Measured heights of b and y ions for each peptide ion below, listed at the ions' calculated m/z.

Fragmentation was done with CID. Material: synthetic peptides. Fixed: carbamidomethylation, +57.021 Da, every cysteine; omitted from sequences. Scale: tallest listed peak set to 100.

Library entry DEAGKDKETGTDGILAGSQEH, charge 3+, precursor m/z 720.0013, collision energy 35
1) m/z: 207.093 intensity: 1 id: y3 2+
2) m/z: 245.077 intensity: 11 id: b2
3) m/z: 251.119 intensity: 1 id: b5 2+
4) m/z: 279.119 intensity: 1 id: y5 2+
5) m/z: 285.119 intensity: 4 id: y2
6) m/z: 316.114 intensity: 5 id: b3
7) m/z: 371.180 intensity: 2 id: y7 2+
8) m/z: 373.135 intensity: 3 id: b4
9) m/z: 413.178 intensity: 3 id: y3
10) m/z: 437.201 intensity: 2 id: b8 2+
11) m/z: 456.233 intensity: 3 id: y9 2+
12) m/z: 500.210 intensity: 15 id: y4
13) m/z: 501.230 intensity: 10 id: b5
14) m/z: 516.236 intensity: 2 id: b10 2+
15) m/z: 557.231 intensity: 85 id: y5
16) m/z: 564.270 intensity: 10 id: y11 2+
17) m/z: 616.257 intensity: 11 id: b6
18) m/z: 624.273 intensity: 39 id: b12 2+
19) m/z: 628.269 intensity: 100 id: y6
20) m/z: 643.305 intensity: 17 id: y13 2+
21) m/z: 652.784 intensity: 9 id: b13 2+
22) m/z: 707.826 intensity: 21 id: y14 2+
23) m/z: 709.326 intensity: 31 id: b14 2+
24) m/z: 741.353 intensity: 91 id: y7
25) m/z: 744.352 intensity: 8 id: b7
26) m/z: 765.868 intensity: 42 id: b15 2+
27) m/z: 771.873 intensity: 8 id: y15 2+
28) m/z: 801.386 intensity: 50 id: b16 2+
29) m/z: 829.387 intensity: 17 id: y16 2+
30) m/z: 829.897 intensity: 17 id: b17 2+
31) m/z: 854.437 intensity: 10 id: y8
32) m/z: 873.395 intensity: 13 id: b8
33) m/z: 873.413 intensity: 13 id: b18 2+
34) m/z: 893.434 intensity: 6 id: y17 2+
35) m/z: 911.458 intensity: 25 id: y9
36) m/z: 921.945 intensity: 8 id: y18 2+
37) m/z: 937.442 intensity: 4 id: b19 2+
38) m/z: 957.464 intensity: 10 id: y19 2+
39) m/z: 974.443 intensity: 6 id: b9
40) m/z: 1001.964 intensity: 19 id: b20 2+
41) m/z: 1026.485 intensity: 7 id: y10
42) m/z: 1031.464 intensity: 4 id: b10
43) m/z: 1127.533 intensity: 2 id: y11
44) m/z: 1132.512 intensity: 4 id: b11
45) m/z: 1184.554 intensity: 3 id: y12
46) m/z: 1247.539 intensity: 3 id: b12
47) m/z: 1285.602 intensity: 2 id: y13
48) m/z: 1304.560 intensity: 1 id: b13
49) m/z: 1414.645 intensity: 1 id: y14
50) m/z: 1417.644 intensity: 1 id: b14
51) m/z: 1530.728 intensity: 1 id: b15
52) m/z: 1601.765 intensity: 1 id: b16

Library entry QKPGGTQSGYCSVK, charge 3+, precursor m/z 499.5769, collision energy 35
1) m/z: 147.113 intensity: 3 id: y1
2) m/z: 167.110 intensity: 1 id: y3 2+
3) m/z: 177.610 intensity: 1 id: b3 2+
4) m/z: 246.181 intensity: 2 id: y2
5) m/z: 247.126 intensity: 1 id: y4 2+
6) m/z: 257.161 intensity: 3 id: b2
7) m/z: 285.156 intensity: 1 id: b6 2+
8) m/z: 328.657 intensity: 5 id: y5 2+
9) m/z: 333.213 intensity: 6 id: y3
10) m/z: 349.185 intensity: 12 id: b7 2+
11) m/z: 357.168 intensity: 7 id: y6 2+
12) m/z: 392.701 intensity: 9 id: b8 2+
13) m/z: 400.684 intensity: 28 id: y7 2+
14) m/z: 411.235 intensity: 2 id: b4
15) m/z: 421.212 intensity: 4 id: b9 2+
16) m/z: 464.713 intensity: 16 id: y8 2+
17) m/z: 468.257 intensity: 3 id: b5
18) m/z: 515.237 intensity: 2 id: y9 2+
19) m/z: 543.748 intensity: 4 id: y10 2+
20) m/z: 569.304 intensity: 7 id: b6
21) m/z: 572.259 intensity: 2 id: y11 2+
22) m/z: 582.759 intensity: 4 id: b11 2+
23) m/z: 620.785 intensity: 100 id: y12 2+
24) m/z: 656.307 intensity: 23 id: y5
25) m/z: 675.809 intensity: 8 id: b13 2+
26) m/z: 684.832 intensity: 5 id: y13 2+
27) m/z: 697.363 intensity: 6 id: b7
28) m/z: 713.329 intensity: 47 id: y6
29) m/z: 784.395 intensity: 2 id: b8
30) m/z: 800.361 intensity: 60 id: y7
31) m/z: 841.416 intensity: 1 id: b9
32) m/z: 928.419 intensity: 2 id: y8
33) m/z: 1143.510 intensity: 1 id: y11
34) m/z: 1164.510 intensity: 1 id: b11
35) m/z: 1251.542 intensity: 1 id: b12

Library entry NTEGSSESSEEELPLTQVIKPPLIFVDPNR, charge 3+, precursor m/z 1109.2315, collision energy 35
1) m/z: 345.140 intensity: 3 id: b3
2) m/z: 386.215 intensity: 55 id: y3
3) m/z: 402.162 intensity: 2 id: b4
4) m/z: 489.194 intensity: 7 id: b5
5) m/z: 501.242 intensity: 2 id: y4
6) m/z: 535.803 intensity: 4 id: y9 2+
7) m/z: 584.330 intensity: 60 id: y10 2+
8) m/z: 600.310 intensity: 4 id: y5
9) m/z: 648.377 intensity: 29 id: y11 2+
10) m/z: 704.919 intensity: 17 id: y12 2+
11) m/z: 705.269 intensity: 17 id: b7
12) m/z: 747.378 intensity: 20 id: y6
13) m/z: 792.301 intensity: 14 id: b8
14) m/z: 860.462 intensity: 5 id: y7
15) m/z: 869.007 intensity: 34 id: y15 2+
16) m/z: 879.333 intensity: 4 id: b9
17) m/z: 925.549 intensity: 1 id: y16 2+
18) m/z: 1008.375 intensity: 11 id: b10
19) m/z: 1070.599 intensity: 20 id: y9
20) m/z: 1167.652 intensity: 100 id: y10
21) m/z: 1266.460 intensity: 11 id: b12
22) m/z: 1290.158 intensity: 3 id: b24 2+
23) m/z: 1295.747 intensity: 7 id: y11
24) m/z: 1363.692 intensity: 24 id: b25 2+
25) m/z: 1375.734 intensity: 42 id: y24 2+
26) m/z: 1379.544 intensity: 43 id: b13
27) m/z: 1408.831 intensity: 3 id: y12
28) m/z: 1462.766 intensity: 20 id: y26 2+
29) m/z: 1507.900 intensity: 2 id: y13
30) m/z: 1589.681 intensity: 8 id: b15
31) m/z: 1606.322 intensity: 3 id: y29 2+
32) m/z: 1635.958 intensity: 1 id: y14
33) m/z: 1818.788 intensity: 5 id: b17

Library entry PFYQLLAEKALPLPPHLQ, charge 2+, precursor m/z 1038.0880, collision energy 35
1) m/z: 397.219 intensity: 8 id: y3
2) m/z: 408.192 intensity: 2 id: b3
3) m/z: 493.295 intensity: 1 id: y9 2+
4) m/z: 494.272 intensity: 5 id: y4
5) m/z: 536.250 intensity: 8 id: b4
6) m/z: 545.800 intensity: 1 id: b9 2+
7) m/z: 557.343 intensity: 1 id: y10 2+
8) m/z: 581.319 intensity: 1 id: b10 2+
9) m/z: 591.325 intensity: 100 id: y5
10) m/z: 621.864 intensity: 3 id: y11 2+
11) m/z: 637.861 intensity: 1 id: b11 2+
12) m/z: 649.334 intensity: 11 id: b5
13) m/z: 657.382 intensity: 1 id: y12 2+
14) m/z: 686.387 intensity: 1 id: b12 2+
15) m/z: 704.409 intensity: 3 id: y6
16) m/z: 762.419 intensity: 18 id: b6
17) m/z: 770.466 intensity: 1 id: y14 2+
18) m/z: 791.456 intensity: 1 id: b14 2+
19) m/z: 801.462 intensity: 59 id: y7
20) m/z: 833.456 intensity: 13 id: b7
21) m/z: 834.496 intensity: 3 id: y15 2+
22) m/z: 839.982 intensity: 1 id: b15 2+
23) m/z: 908.511 intensity: 14 id: b16 2+
24) m/z: 914.546 intensity: 23 id: y8
25) m/z: 916.027 intensity: 8 id: y16 2+
26) m/z: 962.498 intensity: 26 id: b8
27) m/z: 965.053 intensity: 36 id: b17 2+
28) m/z: 985.583 intensity: 20 id: y9
29) m/z: 989.562 intensity: 2 id: y17 2+
30) m/z: 1090.593 intensity: 8 id: b9
31) m/z: 1113.678 intensity: 23 id: y10
32) m/z: 1161.630 intensity: 27 id: b10
33) m/z: 1242.720 intensity: 20 id: y11
34) m/z: 1274.714 intensity: 95 id: b11
35) m/z: 1313.758 intensity: 34 id: y12
36) m/z: 1371.767 intensity: 5 id: b12
37) m/z: 1426.842 intensity: 19 id: y13
38) m/z: 1484.851 intensity: 87 id: b13
39) m/z: 1539.926 intensity: 7 id: y14
40) m/z: 1581.904 intensity: 4 id: b14
41) m/z: 1667.984 intensity: 1 id: y15
42) m/z: 1678.957 intensity: 1 id: b15
43) m/z: 1816.016 intensity: 1 id: b16
44) m/z: 1831.048 intensity: 1 id: y16
45) m/z: 1929.100 intensity: 1 id: b17

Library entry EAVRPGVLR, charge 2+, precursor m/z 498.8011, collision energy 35
1) m/z: 175.119 intensity: 27 id: y1
2) m/z: 201.087 intensity: 6 id: b2
3) m/z: 222.650 intensity: 1 id: y4 2+
4) m/z: 271.176 intensity: 12 id: y5 2+
5) m/z: 277.158 intensity: 1 id: b5 2+
6) m/z: 288.203 intensity: 6 id: y2
7) m/z: 300.155 intensity: 2 id: b3
8) m/z: 349.227 intensity: 4 id: y6 2+
9) m/z: 355.203 intensity: 2 id: b7 2+
10) m/z: 387.271 intensity: 2 id: y3
11) m/z: 398.761 intensity: 5 id: y7 2+
12) m/z: 434.280 intensity: 96 id: y8 2+
13) m/z: 444.293 intensity: 5 id: y4
14) m/z: 456.257 intensity: 24 id: b4
15) m/z: 541.346 intensity: 100 id: y5
16) m/z: 553.309 intensity: 2 id: b5
17) m/z: 610.331 intensity: 2 id: b6
18) m/z: 697.447 intensity: 1 id: y6
19) m/z: 709.399 intensity: 15 id: b7
20) m/z: 796.515 intensity: 1 id: y7
21) m/z: 822.483 intensity: 36 id: b8
22) m/z: 867.552 intensity: 1 id: y8

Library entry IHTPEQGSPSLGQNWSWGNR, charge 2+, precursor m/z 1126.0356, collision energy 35
1) m/z: 346.183 intensity: 4 id: y3
2) m/z: 352.198 intensity: 11 id: b3
3) m/z: 449.251 intensity: 1 id: b4
4) m/z: 532.263 intensity: 8 id: y4
5) m/z: 574.291 intensity: 1 id: b11 2+
6) m/z: 578.293 intensity: 2 id: b5
7) m/z: 609.294 intensity: 1 id: y10 2+
8) m/z: 619.295 intensity: 15 id: y5
9) m/z: 666.831 intensity: 1 id: b13 2+
10) m/z: 701.337 intensity: 3 id: y12 2+
11) m/z: 706.352 intensity: 2 id: b6
12) m/z: 723.852 intensity: 1 id: b14 2+
13) m/z: 763.373 intensity: 3 id: b7
14) m/z: 805.374 intensity: 10 id: y6
15) m/z: 837.393 intensity: 7 id: y15 2+
16) m/z: 850.405 intensity: 11 id: b8
17) m/z: 860.408 intensity: 5 id: b16 2+
18) m/z: 919.417 intensity: 13 id: y7
19) m/z: 947.458 intensity: 1 id: b9
20) m/z: 950.440 intensity: 100 id: y17 2+
21) m/z: 1000.964 intensity: 95 id: y18 2+
22) m/z: 1034.490 intensity: 4 id: b10
23) m/z: 1047.475 intensity: 6 id: y8
24) m/z: 1069.494 intensity: 23 id: y19 2+
25) m/z: 1104.497 intensity: 40 id: y9
26) m/z: 1147.574 intensity: 5 id: b11
27) m/z: 1204.596 intensity: 2 id: b12
28) m/z: 1217.581 intensity: 6 id: y10
29) m/z: 1304.613 intensity: 3 id: y11
30) m/z: 1332.654 intensity: 6 id: b13
31) m/z: 1401.666 intensity: 57 id: y12
32) m/z: 1446.697 intensity: 4 id: b14
33) m/z: 1488.698 intensity: 10 id: y13
34) m/z: 1545.719 intensity: 26 id: y14
35) m/z: 1632.776 intensity: 7 id: b15
36) m/z: 1673.778 intensity: 10 id: y15
37) m/z: 1719.808 intensity: 2 id: b16
38) m/z: 1802.820 intensity: 2 id: y16
39) m/z: 1899.873 intensity: 52 id: y17
40) m/z: 1905.888 intensity: 3 id: b17

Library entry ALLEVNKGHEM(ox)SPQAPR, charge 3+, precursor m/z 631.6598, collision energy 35
1) m/z: 185.128 intensity: 3 id: b2
2) m/z: 236.137 intensity: 1 id: y4 2+
3) m/z: 272.172 intensity: 4 id: y2
4) m/z: 284.664 intensity: 3 id: y5 2+
5) m/z: 298.213 intensity: 5 id: b3
6) m/z: 328.180 intensity: 1 id: y6 2+
7) m/z: 343.209 intensity: 3 id: y3
8) m/z: 413.245 intensity: 1 id: b8 2+
9) m/z: 427.255 intensity: 5 id: b4
10) m/z: 466.219 intensity: 2 id: y8 2+
11) m/z: 471.267 intensity: 2 id: y4
12) m/z: 481.775 intensity: 3 id: b9 2+
13) m/z: 526.324 intensity: 1 id: b5
14) m/z: 534.748 intensity: 2 id: y9 2+
15) m/z: 546.296 intensity: 6 id: b10 2+
16) m/z: 563.259 intensity: 9 id: y10 2+
17) m/z: 568.320 intensity: 14 id: y5
18) m/z: 619.814 intensity: 10 id: b11 2+
19) m/z: 640.366 intensity: 1 id: b6
20) m/z: 655.352 intensity: 8 id: y6
21) m/z: 663.330 intensity: 3 id: b12 2+
22) m/z: 684.328 intensity: 30 id: y12 2+
23) m/z: 711.856 intensity: 1 id: b13 2+
24) m/z: 733.862 intensity: 57 id: y13 2+
25) m/z: 768.461 intensity: 1 id: b7
26) m/z: 775.885 intensity: 1 id: b14 2+
27) m/z: 798.383 intensity: 75 id: y14 2+
28) m/z: 802.388 intensity: 7 id: y7
29) m/z: 811.404 intensity: 2 id: b15 2+
30) m/z: 825.483 intensity: 2 id: b8
31) m/z: 854.925 intensity: 100 id: y15 2+
32) m/z: 859.930 intensity: 1 id: b16 2+
33) m/z: 911.467 intensity: 1 id: y16 2+
34) m/z: 931.430 intensity: 4 id: y8
35) m/z: 962.542 intensity: 5 id: b9
36) m/z: 1068.489 intensity: 1 id: y9
37) m/z: 1091.584 intensity: 1 id: b10
38) m/z: 1125.511 intensity: 3 id: y10
39) m/z: 1238.620 intensity: 1 id: b11
40) m/z: 1253.606 intensity: 1 id: y11
41) m/z: 1325.652 intensity: 1 id: b12
42) m/z: 1367.648 intensity: 1 id: y12
43) m/z: 1422.705 intensity: 1 id: b13